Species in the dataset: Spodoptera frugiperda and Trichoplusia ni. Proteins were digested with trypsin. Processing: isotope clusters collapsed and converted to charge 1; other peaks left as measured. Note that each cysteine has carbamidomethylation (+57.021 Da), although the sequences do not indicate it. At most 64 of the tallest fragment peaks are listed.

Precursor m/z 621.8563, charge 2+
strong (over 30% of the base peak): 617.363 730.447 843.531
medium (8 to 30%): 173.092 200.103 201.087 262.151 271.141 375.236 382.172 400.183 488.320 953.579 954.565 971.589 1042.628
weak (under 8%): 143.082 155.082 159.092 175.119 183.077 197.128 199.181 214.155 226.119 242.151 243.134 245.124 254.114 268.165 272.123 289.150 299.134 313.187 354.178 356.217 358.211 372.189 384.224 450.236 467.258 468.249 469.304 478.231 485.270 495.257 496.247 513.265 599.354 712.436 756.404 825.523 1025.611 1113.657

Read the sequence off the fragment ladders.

From precursor m/z 621.8563 and charge 2+, the neutral mass comes to 1241.698 Da.

Starting from water plus a proton (19.018), the y series reads from the C-terminus:
y1 175.119: +156.101 = R
y2 262.151: +87.032 = S
y3 375.236: +113.085 = L/I
y4 488.320: +113.084 = L/I
y5 617.363: +129.043 = E
y6 730.447: +113.084 = L/I
y7 843.531: +113.084 = L/I
y8 971.589: +128.058 = Q
y9 1042.628: +71.039 = A
y10 1113.657: +71.029 = A
The gap from the last y ion to the whole peptide (MH+) is 129.05, which corresponds to E

b series, N-terminal residue first, counted from a proton (1.007):
b2 201.087: +200.080 = maybe A + E; order not shown
b3 272.123: +71.036 = A
b4 400.183: +128.060 = Q
b5 513.265: +113.082 = L/I

Calculated mass 1241.698 Da; matched peptide EAAQIIELISR. The mass differences alone cannot distinguish L from I.

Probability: 99%
Assignments: 175.119 -> y1; 262.151 -> y2; 375.236 -> y3; 488.320 -> y4; 617.363 -> y5; 730.447 -> y6; 843.531 -> y7; 971.589 -> y8; 1042.628 -> y9; 1113.657 -> y10; 201.087 -> b2; 272.123 -> b3; 400.183 -> b4; 513.265 -> b5; 245.124 -> y2-NH3; 358.211 -> y3-NH3; 599.354 -> y5-H2O; 712.436 -> y6-H2O; 825.523 -> y7-H2O; 953.579 -> y8-H2O; 954.565 -> y8-NH3; 183.077 -> b2-H2O; 254.114 -> b3-H2O; 382.172 -> b4-H2O; 495.257 -> b5-H2O; 173.092 -> a2; 372.189 -> a4; 485.270 -> a5; 143.082 -> int AA; 200.103 -> int AQ; 214.155 -> int QI-CO; 242.151 -> int QI; 243.134 -> int IE; 271.141 -> int AAQ; 313.187 -> int AQI; 356.217 -> int IIE; 384.224 -> int AAQI; 469.304 -> int IIEL